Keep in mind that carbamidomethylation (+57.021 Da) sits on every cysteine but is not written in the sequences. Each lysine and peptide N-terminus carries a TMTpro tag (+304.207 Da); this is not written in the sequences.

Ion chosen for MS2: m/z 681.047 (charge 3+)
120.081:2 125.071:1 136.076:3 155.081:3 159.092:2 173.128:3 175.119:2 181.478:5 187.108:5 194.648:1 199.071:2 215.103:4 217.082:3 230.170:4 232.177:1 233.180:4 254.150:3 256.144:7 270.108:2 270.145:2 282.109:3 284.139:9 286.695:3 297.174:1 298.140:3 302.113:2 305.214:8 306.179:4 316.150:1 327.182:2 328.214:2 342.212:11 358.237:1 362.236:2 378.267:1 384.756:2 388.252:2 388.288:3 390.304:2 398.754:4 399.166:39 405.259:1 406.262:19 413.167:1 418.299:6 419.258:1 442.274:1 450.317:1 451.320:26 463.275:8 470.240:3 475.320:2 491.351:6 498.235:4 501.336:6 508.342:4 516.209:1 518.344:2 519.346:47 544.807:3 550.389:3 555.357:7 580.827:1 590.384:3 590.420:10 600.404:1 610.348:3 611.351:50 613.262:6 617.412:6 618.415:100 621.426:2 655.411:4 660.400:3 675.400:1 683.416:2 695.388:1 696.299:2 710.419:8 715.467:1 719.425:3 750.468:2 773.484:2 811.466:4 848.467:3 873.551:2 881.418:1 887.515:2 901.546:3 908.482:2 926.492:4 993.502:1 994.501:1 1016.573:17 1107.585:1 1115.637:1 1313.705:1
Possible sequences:
1. TIVPWDVDTVCK	very high, 99%
Elemental formula: C80[13C]14H151N17[15N]4O26S
Theoretical neutral mass: 2040.1211 Da
Intensity explained: 72%
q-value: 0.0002
Protein: 2-oxoisovalerate dehydrogenase subunit beta, mitochondrial (Bckdhb, Q6P3A8)
Location: 304-315
Taxon: Mus musculus
Neutral mass: 2040.119 Da
Order not shown by the fragments: none
Fragment matches: imm W 159.09 | internal DV-CO 187.11 | internal DT-H2O 199.07 | internal DV 215.10 | internal DT 217.08 | internal PW-CO 256.14 | internal PW 284.14 | internal VDT-H2O 298.14 | internal WD 302.11 | intact tag 305.21 | y2^2+ 306.18 | internal VDT 316.15 | a1 378.27 | internal PWD 399.17 | b1 406.26 | y1 451.32 | a2 491.35 | internal VPWD 498.24 | b2-H2O 501.34 | internal WDVD 516.21 | b2 519.35 | a3 590.42 | b3-H2O 600.40 | y2 611.35 | internal PWDVD 613.26 | b3 618.42 | y3 710.42 | b4 715.47 | y4 811.47 | a5 873.55 | b5 901.55 | y5-H2O 908.48 | y5 926.49 | b6 1016.57 | b7 1115.64 | b9-H2O 1313.71

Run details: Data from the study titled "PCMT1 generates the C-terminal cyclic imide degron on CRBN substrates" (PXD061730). The study covers Homo sapiens and Mus musculus. Recorded for this sample: run type: fraction series; material: hippocampus; tmt channels: wild type and Crbn knockout mice (4 each); fraction: 14. The proteins had been digested by trypsin. Spectra were recorded on Orbitrap Eclipse using HCD fragmentation.